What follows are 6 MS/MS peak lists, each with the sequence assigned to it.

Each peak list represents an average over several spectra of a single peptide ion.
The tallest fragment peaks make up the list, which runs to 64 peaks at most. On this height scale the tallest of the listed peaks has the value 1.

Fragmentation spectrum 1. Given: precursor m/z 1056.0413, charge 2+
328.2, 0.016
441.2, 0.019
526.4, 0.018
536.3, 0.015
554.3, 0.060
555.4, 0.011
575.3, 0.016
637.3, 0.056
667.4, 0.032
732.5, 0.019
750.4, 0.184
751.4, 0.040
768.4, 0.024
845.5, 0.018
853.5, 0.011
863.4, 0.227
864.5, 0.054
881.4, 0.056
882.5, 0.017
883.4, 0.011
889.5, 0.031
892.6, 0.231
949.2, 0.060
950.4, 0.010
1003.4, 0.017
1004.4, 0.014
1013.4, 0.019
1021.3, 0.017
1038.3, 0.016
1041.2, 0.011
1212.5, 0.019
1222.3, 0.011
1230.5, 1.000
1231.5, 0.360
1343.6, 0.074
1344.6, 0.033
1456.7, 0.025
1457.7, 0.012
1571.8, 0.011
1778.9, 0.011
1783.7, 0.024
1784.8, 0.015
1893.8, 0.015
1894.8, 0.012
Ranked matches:
  ITIPDDLIPEDSQVEIDAK: 0.99
Mods: none; From protein: Uracil-regulated protein 1 (urg1, Q9US41)
Matched peaks:
328.2, 0.016 b(3)
441.2, 0.019 none
526.4, 0.018 none
536.3, 0.015 none
554.3, 0.060 none
555.4, 0.011 none
575.3, 0.016 none
637.3, 0.056 b(6)-H2O
667.4, 0.032 none
732.5, 0.019 none
750.4, 0.184 b(7)-H2O
751.4, 0.040 b(7)-H2O isotope
768.4, 0.024 b(7)
845.5, 0.018 none
853.5, 0.011 none
863.4, 0.227 b(8)-H2O
864.5, 0.054 b(8)-H2O isotope
881.4, 0.056 b(8)
882.5, 0.017 b(8) isotope
883.4, 0.011 none
889.5, 0.031 y(8)
892.6, 0.231 y(16) 2+
949.2, 0.060 y(17) 2+
950.4, 0.010 none
1003.4, 0.017 none
1004.4, 0.014 none
1013.4, 0.019 none
1021.3, 0.017 none
1038.3, 0.016 none
1041.2, 0.011 none
1212.5, 0.019 y(11)-H2O
1222.3, 0.011 none
1230.5, 1.000 y(11)
1231.5, 0.360 y(11) isotope
1343.6, 0.074 y(12)
1344.6, 0.033 y(12) isotope
1456.7, 0.025 y(13)
1457.7, 0.012 y(13) isotope
1571.8, 0.011 none
1778.9, 0.011 none
1783.7, 0.024 y(16)
1784.8, 0.015 y(16) isotope
1893.8, 0.015 none
1894.8, 0.012 none

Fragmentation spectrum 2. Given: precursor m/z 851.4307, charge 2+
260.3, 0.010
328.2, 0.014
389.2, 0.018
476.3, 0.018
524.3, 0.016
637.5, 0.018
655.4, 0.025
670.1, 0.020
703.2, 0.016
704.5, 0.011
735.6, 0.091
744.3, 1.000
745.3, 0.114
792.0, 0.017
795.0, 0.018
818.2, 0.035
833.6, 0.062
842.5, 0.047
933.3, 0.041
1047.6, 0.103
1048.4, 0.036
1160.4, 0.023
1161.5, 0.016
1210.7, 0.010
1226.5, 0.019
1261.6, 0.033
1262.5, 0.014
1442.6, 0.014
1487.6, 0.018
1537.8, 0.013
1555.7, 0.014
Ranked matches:
  LTPETINDDNLSEIK: 0.99
Mods: none; From protein: Midasin (mdn1, O94248)
Matched peaks:
260.3, 0.010 none
328.2, 0.014 none
389.2, 0.018 y(3)
476.3, 0.018 y(4)
524.3, 0.016 none
637.5, 0.018 none
655.4, 0.025 b(6)
670.1, 0.020 none
703.2, 0.016 none
704.5, 0.011 none
735.6, 0.091 y(13)-H2O 2+
744.3, 1.000 y(13) 2+
745.3, 0.114 none
792.0, 0.017 none
795.0, 0.018 none
818.2, 0.035 y(7)
833.6, 0.062 none
842.5, 0.047 prec-H2O 2+
933.3, 0.041 y(8)
1047.6, 0.103 y(9)
1048.4, 0.036 y(9) isotope
1160.4, 0.023 y(10)
1161.5, 0.016 y(10) isotope
1210.7, 0.010 none
1226.5, 0.019 b(11)
1261.6, 0.033 y(11)
1262.5, 0.014 y(11) isotope
1442.6, 0.014 b(13)
1487.6, 0.018 none
1537.8, 0.013 none
1555.7, 0.014 b(14)

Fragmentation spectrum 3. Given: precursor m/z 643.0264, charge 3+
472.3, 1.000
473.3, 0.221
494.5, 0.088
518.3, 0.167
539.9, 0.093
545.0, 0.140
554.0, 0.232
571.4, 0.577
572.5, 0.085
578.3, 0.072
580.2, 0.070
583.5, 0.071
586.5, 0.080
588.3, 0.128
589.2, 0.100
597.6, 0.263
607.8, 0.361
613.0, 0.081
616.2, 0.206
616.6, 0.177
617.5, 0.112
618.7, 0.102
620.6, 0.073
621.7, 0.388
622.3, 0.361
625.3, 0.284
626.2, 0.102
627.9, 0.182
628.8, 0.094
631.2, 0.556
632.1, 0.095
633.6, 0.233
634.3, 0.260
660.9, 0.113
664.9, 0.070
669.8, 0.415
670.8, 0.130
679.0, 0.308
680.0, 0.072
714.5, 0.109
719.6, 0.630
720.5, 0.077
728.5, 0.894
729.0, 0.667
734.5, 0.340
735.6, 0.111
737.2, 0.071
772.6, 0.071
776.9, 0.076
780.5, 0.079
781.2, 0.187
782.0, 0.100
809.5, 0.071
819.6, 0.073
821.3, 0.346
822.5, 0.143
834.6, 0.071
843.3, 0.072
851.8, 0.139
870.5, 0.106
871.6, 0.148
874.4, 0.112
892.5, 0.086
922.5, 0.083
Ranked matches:
  LTAHLLTGDLASYVPSLR: 0.90
Mods: none; From protein: Ribosomal lysine N-methyltransferase set10 (set10, O74738)
Matched peaks:
472.3, 1.000 y(4)
473.3, 0.221 y(4) isotope
494.5, 0.088 none
518.3, 0.167 b(10) 2+ or b(5)-H2O
539.9, 0.093 none
545.0, 0.140 none
554.0, 0.232 b(11) 2+
571.4, 0.577 y(5)
572.5, 0.085 y(5) isotope
578.3, 0.072 none
580.2, 0.070 none
583.5, 0.071 none
586.5, 0.080 none
588.3, 0.128 none
589.2, 0.100 none
597.6, 0.263 b(12) 2+
607.8, 0.361 none
613.0, 0.081 none
616.2, 0.206 none
616.6, 0.177 none
617.5, 0.112 none
618.7, 0.102 none
620.6, 0.073 none
621.7, 0.388 none
622.3, 0.361 none
625.3, 0.284 none
626.2, 0.102 none
627.9, 0.182 none
628.8, 0.094 none
631.2, 0.556 none
632.1, 0.095 none
633.6, 0.233 none
634.3, 0.260 none
660.9, 0.113 none
664.9, 0.070 none
669.8, 0.415 none
670.8, 0.130 none
679.0, 0.308 b(13) 2+
680.0, 0.072 none
714.5, 0.109 none
719.6, 0.630 none
720.5, 0.077 none
728.5, 0.894 b(14) 2+
729.0, 0.667 none
734.5, 0.340 y(6)
735.6, 0.111 y(6) isotope
737.2, 0.071 none
772.6, 0.071 none
776.9, 0.076 b(15) 2+
780.5, 0.079 none
781.2, 0.187 none
782.0, 0.100 none
809.5, 0.071 none
819.6, 0.073 none
821.3, 0.346 y(7) or y(15) 2+
822.5, 0.143 none
834.6, 0.071 none
843.3, 0.072 none
851.8, 0.139 none
870.5, 0.106 none
871.6, 0.148 none
874.4, 0.112 none
892.5, 0.086 y(8)
922.5, 0.083 b(9)

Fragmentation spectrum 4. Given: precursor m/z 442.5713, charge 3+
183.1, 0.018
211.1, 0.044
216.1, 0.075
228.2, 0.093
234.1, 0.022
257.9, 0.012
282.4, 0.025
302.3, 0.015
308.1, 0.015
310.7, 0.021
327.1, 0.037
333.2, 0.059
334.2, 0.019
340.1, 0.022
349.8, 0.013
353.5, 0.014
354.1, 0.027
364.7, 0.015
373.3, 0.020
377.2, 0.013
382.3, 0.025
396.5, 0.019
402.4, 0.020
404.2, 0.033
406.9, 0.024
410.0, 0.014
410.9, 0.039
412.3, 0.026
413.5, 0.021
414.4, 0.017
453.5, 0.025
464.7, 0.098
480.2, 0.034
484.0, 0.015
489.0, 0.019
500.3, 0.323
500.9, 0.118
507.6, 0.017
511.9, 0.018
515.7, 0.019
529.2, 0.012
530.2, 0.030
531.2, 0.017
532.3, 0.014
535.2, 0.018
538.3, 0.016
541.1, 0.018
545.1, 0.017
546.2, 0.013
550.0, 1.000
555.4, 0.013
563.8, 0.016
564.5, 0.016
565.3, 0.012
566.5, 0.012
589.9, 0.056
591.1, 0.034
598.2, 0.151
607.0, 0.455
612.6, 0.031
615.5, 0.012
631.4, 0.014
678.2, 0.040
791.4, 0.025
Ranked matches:
  LNVAHINC[Carbamidomethyl]AVSK: 0.99
Mods: carbamidomethylation on C8; From protein: Uncharacterized protein C3D6.13c (SPBC3D6.13c, P87178)
Matched peaks:
183.1, 0.018 none
211.1, 0.044 b(2)-NH3
216.1, 0.075 y(2)-H2O
228.2, 0.093 b(2)
234.1, 0.022 y(2)
257.9, 0.012 none
282.4, 0.025 none
302.3, 0.015 none
308.1, 0.015 none
310.7, 0.021 none
327.1, 0.037 b(3)
333.2, 0.059 y(3)
334.2, 0.019 none
340.1, 0.022 none
349.8, 0.013 none
353.5, 0.014 none
354.1, 0.027 none
364.7, 0.015 none
373.3, 0.020 none
377.2, 0.013 none
382.3, 0.025 none
396.5, 0.019 none
402.4, 0.020 none
404.2, 0.033 y(4)
406.9, 0.024 none
410.0, 0.014 none
410.9, 0.039 none
412.3, 0.026 none
413.5, 0.021 none
414.4, 0.017 none
453.5, 0.025 none
464.7, 0.098 y(8) 2+
480.2, 0.034 none
484.0, 0.015 none
489.0, 0.019 none
500.3, 0.323 y(9) 2+
500.9, 0.118 none
507.6, 0.017 none
511.9, 0.018 none
515.7, 0.019 none
529.2, 0.012 none
530.2, 0.030 none
531.2, 0.017 none
532.3, 0.014 none
535.2, 0.018 none
538.3, 0.016 none
541.1, 0.018 none
545.1, 0.017 none
546.2, 0.013 none
550.0, 1.000 y(10) 2+
555.4, 0.013 none
563.8, 0.016 none
564.5, 0.016 none
565.3, 0.012 none
566.5, 0.012 none
589.9, 0.056 none
591.1, 0.034 none
598.2, 0.151 y(11)-NH3 2+ or y(11)-H2O 2+
607.0, 0.455 y(11) 2+
612.6, 0.031 none
615.5, 0.012 none
631.4, 0.014 none
678.2, 0.040 y(6)
791.4, 0.025 y(7)

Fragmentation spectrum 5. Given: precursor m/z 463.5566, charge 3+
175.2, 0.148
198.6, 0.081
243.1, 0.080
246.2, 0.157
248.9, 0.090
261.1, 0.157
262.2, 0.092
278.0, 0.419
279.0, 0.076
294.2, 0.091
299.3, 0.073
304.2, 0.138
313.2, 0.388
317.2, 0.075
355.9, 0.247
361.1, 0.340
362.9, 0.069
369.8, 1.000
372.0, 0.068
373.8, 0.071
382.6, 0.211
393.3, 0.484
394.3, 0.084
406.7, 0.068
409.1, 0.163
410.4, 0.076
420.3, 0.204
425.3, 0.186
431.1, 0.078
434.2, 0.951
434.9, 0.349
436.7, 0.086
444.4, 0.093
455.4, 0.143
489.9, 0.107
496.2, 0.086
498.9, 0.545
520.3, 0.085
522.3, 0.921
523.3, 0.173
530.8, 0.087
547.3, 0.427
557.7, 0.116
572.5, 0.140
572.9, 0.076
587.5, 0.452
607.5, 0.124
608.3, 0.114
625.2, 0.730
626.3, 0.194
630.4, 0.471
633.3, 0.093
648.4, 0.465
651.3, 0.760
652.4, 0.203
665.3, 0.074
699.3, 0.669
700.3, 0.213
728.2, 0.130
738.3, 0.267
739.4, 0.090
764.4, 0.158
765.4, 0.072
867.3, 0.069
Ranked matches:
  RHDSELEEFAR: 0.99
Mods: none; From protein: Putative alpha,alpha-trehalose-phosphate synthase [UDP-forming] 106 kDa subunit (SPAC2E11.16c, O14081)
Matched peaks:
175.2, 0.148 y(1)
198.6, 0.081 none
243.1, 0.080 none
246.2, 0.157 y(2)
248.9, 0.090 b(4) 2+
261.1, 0.157 none
262.2, 0.092 none
278.0, 0.419 none
279.0, 0.076 none
294.2, 0.091 b(2)
299.3, 0.073 none
304.2, 0.138 b(5)-H2O 2+
313.2, 0.388 b(5) 2+
317.2, 0.075 y(5)-H2O 2+
355.9, 0.247 none
361.1, 0.340 none
362.9, 0.069 none
369.8, 1.000 b(6) 2+
372.0, 0.068 none
373.8, 0.071 y(6)-H2O 2+
382.6, 0.211 y(6) 2+
393.3, 0.484 y(3)
394.3, 0.084 y(3) isotope
406.7, 0.068 none
409.1, 0.163 b(3)
410.4, 0.076 none
420.3, 0.204 none
425.3, 0.186 b(7)-H2O 2+
431.1, 0.078 none
434.2, 0.951 b(7) 2+
434.9, 0.349 none
436.7, 0.086 none
444.4, 0.093 none
455.4, 0.143 none
489.9, 0.107 b(8)-H2O 2+
496.2, 0.086 b(4)
498.9, 0.545 b(8) 2+
520.3, 0.085 none
522.3, 0.921 y(4)
523.3, 0.173 y(4) isotope
530.8, 0.087 none
547.3, 0.427 none
557.7, 0.116 none
572.5, 0.140 b(9) 2+
572.9, 0.076 none
587.5, 0.452 none
607.5, 0.124 none
608.3, 0.114 none
625.2, 0.730 b(5)
626.3, 0.194 b(5) isotope
630.4, 0.471 none
633.3, 0.093 y(5)-H2O
648.4, 0.465 none
651.3, 0.760 y(5)
652.4, 0.203 y(5) isotope
665.3, 0.074 none
699.3, 0.669 none
700.3, 0.213 none
728.2, 0.130 none
738.3, 0.267 b(6)
739.4, 0.090 b(6) isotope
764.4, 0.158 y(6)
765.4, 0.072 y(6) isotope
867.3, 0.069 b(7)

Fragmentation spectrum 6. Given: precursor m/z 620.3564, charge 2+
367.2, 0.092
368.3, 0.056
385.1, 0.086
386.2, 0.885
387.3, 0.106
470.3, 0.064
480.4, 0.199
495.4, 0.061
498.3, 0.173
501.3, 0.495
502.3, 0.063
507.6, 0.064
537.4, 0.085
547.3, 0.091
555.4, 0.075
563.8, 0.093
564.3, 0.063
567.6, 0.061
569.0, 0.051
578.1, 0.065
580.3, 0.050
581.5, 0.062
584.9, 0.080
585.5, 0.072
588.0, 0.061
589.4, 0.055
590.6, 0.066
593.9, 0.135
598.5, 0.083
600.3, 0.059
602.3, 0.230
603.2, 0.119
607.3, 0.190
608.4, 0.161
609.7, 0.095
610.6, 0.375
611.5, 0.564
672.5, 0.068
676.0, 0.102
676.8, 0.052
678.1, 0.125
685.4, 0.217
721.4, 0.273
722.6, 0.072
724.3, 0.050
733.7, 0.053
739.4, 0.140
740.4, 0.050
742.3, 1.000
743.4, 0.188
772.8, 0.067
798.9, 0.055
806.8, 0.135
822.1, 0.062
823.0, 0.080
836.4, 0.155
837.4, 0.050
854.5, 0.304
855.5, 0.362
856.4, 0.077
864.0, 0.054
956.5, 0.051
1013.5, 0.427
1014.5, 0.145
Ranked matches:
  LIGTLGALDPNR: 0.99
Mods: none; From protein: Serine/threonine-protein kinase tor2 (tor2, Q9Y7K2)
Matched peaks:
367.2, 0.092 b(4)-H2O
368.3, 0.056 none
385.1, 0.086 b(4)
386.2, 0.885 y(3)
387.3, 0.106 y(3) isotope
470.3, 0.064 a(5)
480.4, 0.199 b(5)-H2O
495.4, 0.061 none
498.3, 0.173 b(5)
501.3, 0.495 y(4)
502.3, 0.063 y(4) isotope
507.6, 0.064 none
537.4, 0.085 b(6)-H2O
547.3, 0.091 none
555.4, 0.075 b(6)
563.8, 0.093 y(11) 2+
564.3, 0.063 none
567.6, 0.061 none
569.0, 0.051 none
578.1, 0.065 none
580.3, 0.050 none
581.5, 0.062 none
584.9, 0.080 none
585.5, 0.072 none
588.0, 0.061 none
589.4, 0.055 none
590.6, 0.066 none
593.9, 0.135 none
598.5, 0.083 none
600.3, 0.059 none
602.3, 0.230 none
603.2, 0.119 none
607.3, 0.190 none
608.4, 0.161 none
609.7, 0.095 none
610.6, 0.375 none
611.5, 0.564 prec-H2O 2+
672.5, 0.068 none
676.0, 0.102 none
676.8, 0.052 none
678.1, 0.125 none
685.4, 0.217 y(6)
721.4, 0.273 b(8)-H2O
722.6, 0.072 b(8)-H2O isotope
724.3, 0.050 y(7)-H2O
733.7, 0.053 none
739.4, 0.140 b(8)
740.4, 0.050 b(8) isotope
742.3, 1.000 y(7)
743.4, 0.188 y(7) isotope
772.8, 0.067 none
798.9, 0.055 none
806.8, 0.135 none
822.1, 0.062 none
823.0, 0.080 none
836.4, 0.155 b(9)-H2O
837.4, 0.050 none
854.5, 0.304 b(9)
855.5, 0.362 y(8)
856.4, 0.077 y(8) isotope
864.0, 0.054 none
956.5, 0.051 y(9)
1013.5, 0.427 y(10)
1014.5, 0.145 y(10) isotope

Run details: Species sampled: Schizosaccharomyces pombe. MS2 fragmentation method: CID. Fragment tolerance: 0.5 m/z.